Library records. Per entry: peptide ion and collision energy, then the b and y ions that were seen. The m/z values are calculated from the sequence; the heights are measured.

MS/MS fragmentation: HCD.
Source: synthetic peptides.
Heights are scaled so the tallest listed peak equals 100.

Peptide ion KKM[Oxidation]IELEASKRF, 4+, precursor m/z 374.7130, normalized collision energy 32
129.10	40	b2²⁺
166.09	7	y1
257.20	2	b2
269.16	13	y4²⁺
304.68	31	y5²⁺
322.19	30	y2
369.20	21	y6²⁺
380.23	3	b6²⁺
404.23	5	b3
425.74	31	y7²⁺
444.26	2	b11³⁺
450.28	39	y3
456.58	3	y11³⁺
490.26	11	y8²⁺
537.31	83	y4
546.81	3	y9²⁺
608.35	100	y5
646.36	4	b5
737.39	60	y6
850.48	7	y7
979.52	4	y8

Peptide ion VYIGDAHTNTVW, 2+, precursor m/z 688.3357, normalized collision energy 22
205.10	93	y1
263.14	56	b2
304.17	13	y2
376.22	11	b3
405.21	1	y3
433.24	2	b4
536.76	40	b10²⁺
548.27	2	b5
557.27	12	y10²⁺
586.29	22	b11²⁺
638.80	4	y11²⁺
756.37	3	b7
757.36	2	y6
828.40	6	y7
857.42	2	b8
943.43	4	y8
971.46	4	b9
1000.45	39	y9
1072.51	44	b10
1113.53	48	y10
1171.57	100	b11
1276.60	3	y11

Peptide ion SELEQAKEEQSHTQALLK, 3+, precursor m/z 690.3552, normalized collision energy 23
147.11	53	y1
217.08	84	b2
260.20	29	y2
330.17	36	b3
405.75	18	y7²⁺
449.26	16	y8²⁺
459.21	28	b4
513.29	18	y9²⁺
572.38	7	y5
577.81	27	y10²⁺
586.78	8	b10²⁺
587.27	20	b5
630.29	6	b11²⁺
642.33	19	y11²⁺
658.30	22	b6
673.42	33	y6
698.82	28	b12²⁺
706.38	55	y12²⁺
741.90	64	y13²⁺
749.34	7	b13²⁺
805.93	60	y14²⁺
810.48	18	y7
813.37	9	b14²⁺
848.89	40	b15²⁺
870.45	90	y15²⁺
897.52	7	y8
905.43	78	b16²⁺
915.44	8	b8
926.99	100	y16²⁺
961.98	75	b17²⁺
1044.48	16	b9
1172.54	5	b10

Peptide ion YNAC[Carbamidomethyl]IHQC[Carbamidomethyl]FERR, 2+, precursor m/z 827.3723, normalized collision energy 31
175.12	100	y1
278.11	51	b2
331.22	67	y2
349.15	36	b3
509.18	20	b4
516.74	22	y7²⁺
573.29	14	y8²⁺
607.33	7	y4
622.27	8	b5
653.30	9	y9²⁺
688.82	28	y10²⁺
740.32	6	b11²⁺
745.84	16	y11²⁺
759.32	27	b6
767.36	11	y5
887.38	18	b7
895.42	9	y6
1032.48	10	y7
1047.41	7	b8
1194.48	4	b9
1323.52	28	b10
1479.63	27	b11